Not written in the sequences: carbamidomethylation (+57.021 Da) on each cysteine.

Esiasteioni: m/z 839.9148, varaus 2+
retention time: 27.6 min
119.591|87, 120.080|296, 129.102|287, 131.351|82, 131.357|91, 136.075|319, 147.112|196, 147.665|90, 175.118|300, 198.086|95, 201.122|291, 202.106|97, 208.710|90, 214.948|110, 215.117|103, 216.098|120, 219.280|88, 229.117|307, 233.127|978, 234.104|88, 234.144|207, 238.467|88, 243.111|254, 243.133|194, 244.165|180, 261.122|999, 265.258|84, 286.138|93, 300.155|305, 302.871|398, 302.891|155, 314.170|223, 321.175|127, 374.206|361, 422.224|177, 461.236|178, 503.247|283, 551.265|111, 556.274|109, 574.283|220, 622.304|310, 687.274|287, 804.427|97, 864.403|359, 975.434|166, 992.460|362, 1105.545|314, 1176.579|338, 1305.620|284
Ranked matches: {"[+42.0106]-AFLEALQNQAETSSK": "80%"}
Neutral mass: 1677.815 Da
Identified fragments:
ion	m/z
imm. F	120.080
y1-H2O	129.102
y1	147.112
a2	233.127
y2	234.144
b2-H2O	243.111
LE internal	243.133
b2	261.122
LEA internal	314.170
y3	321.175
b3	374.206
y4	422.224
FLEA internal	461.236
b4	503.247
y5	551.265
b5-H2O	556.274
b5	574.283
y6	622.304
y8	864.403
y9-NH3	975.434
y9	992.460
y10	1105.545
y11	1176.579
y12	1305.620

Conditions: Derived from Mus musculus. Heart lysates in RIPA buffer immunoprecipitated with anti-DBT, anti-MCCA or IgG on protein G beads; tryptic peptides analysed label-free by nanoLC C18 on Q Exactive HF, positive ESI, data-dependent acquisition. The sample: genotype: wild type; treatment: anti-DBT antibody pull-down. The protease used was trypsin. These are HCD spectra.